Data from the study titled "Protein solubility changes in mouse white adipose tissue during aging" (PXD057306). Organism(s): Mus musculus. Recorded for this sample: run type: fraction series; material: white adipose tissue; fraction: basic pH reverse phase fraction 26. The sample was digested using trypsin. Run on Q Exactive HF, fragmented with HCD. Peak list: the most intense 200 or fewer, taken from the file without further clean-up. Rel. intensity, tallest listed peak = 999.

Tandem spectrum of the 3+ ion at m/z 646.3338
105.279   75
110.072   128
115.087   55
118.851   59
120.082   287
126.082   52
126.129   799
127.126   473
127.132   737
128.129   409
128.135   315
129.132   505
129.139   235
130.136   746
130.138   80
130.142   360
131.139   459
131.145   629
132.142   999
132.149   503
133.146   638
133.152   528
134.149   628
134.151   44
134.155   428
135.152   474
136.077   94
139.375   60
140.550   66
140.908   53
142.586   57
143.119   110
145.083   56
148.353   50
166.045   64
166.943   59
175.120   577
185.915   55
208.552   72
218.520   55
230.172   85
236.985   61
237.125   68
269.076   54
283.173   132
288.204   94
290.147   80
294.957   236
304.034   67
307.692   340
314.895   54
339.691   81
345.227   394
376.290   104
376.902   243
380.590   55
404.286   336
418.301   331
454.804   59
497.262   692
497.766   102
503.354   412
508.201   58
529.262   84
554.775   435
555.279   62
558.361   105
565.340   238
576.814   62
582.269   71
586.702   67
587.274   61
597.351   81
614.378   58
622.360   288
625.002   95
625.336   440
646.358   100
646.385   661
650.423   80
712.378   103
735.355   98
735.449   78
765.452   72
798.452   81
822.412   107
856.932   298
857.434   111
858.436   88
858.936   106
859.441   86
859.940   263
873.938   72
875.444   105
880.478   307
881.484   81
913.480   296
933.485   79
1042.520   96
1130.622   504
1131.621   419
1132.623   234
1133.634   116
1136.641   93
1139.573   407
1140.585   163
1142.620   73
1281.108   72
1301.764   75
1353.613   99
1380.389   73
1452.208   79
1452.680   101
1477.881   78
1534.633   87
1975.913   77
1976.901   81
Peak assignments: 175.120 -> y1, 288.204 -> y2, 339.691 -> y5^2, 529.262 -> y8^2, 404.286 -> b1, 503.354 -> b2, 650.423 -> b3, 765.452 -> b4, 880.478 -> b5, 614.378 -> y5-CH4SO, 307.692 -> y5-CH4SO^2, 497.262 -> y8-CH4SO^2, 376.290 -> a1, 625.002 -> p-CH4SO^3, 120.082 -> immonium F, 136.077 -> immonium Y, 126.129 -> tag reporter, 127.126 -> tag reporter, 127.132 -> tag reporter, 128.129 -> tag reporter, 128.135 -> tag reporter, 129.132 -> tag reporter, 129.139 -> tag reporter, 130.136 -> tag reporter, 130.138 -> tag reporter, 130.142 -> tag reporter, 131.139 -> tag reporter, 131.145 -> tag reporter, 132.142 -> tag reporter, 132.149 -> tag reporter, 133.146 -> tag reporter, 133.152 -> tag reporter, 134.149 -> tag reporter, 134.151 -> tag reporter, 134.155 -> tag reporter, 135.152 -> tag reporter, 497.766 -> y8-CH4SO^2 13C, 881.484 -> b5 13C
Best hit: [+304.2071]-VVFDDTYDRSM[+15.9949]LR (secure)
Modified residues: a TMTpro tag on the N-terminus and oxidation on M11
Monoisotopic mass: 1935.9685 Da
Bond coverage: 8 of 12
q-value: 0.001
Protein match: Carbonic anhydrase 3 (Ca3, P16015)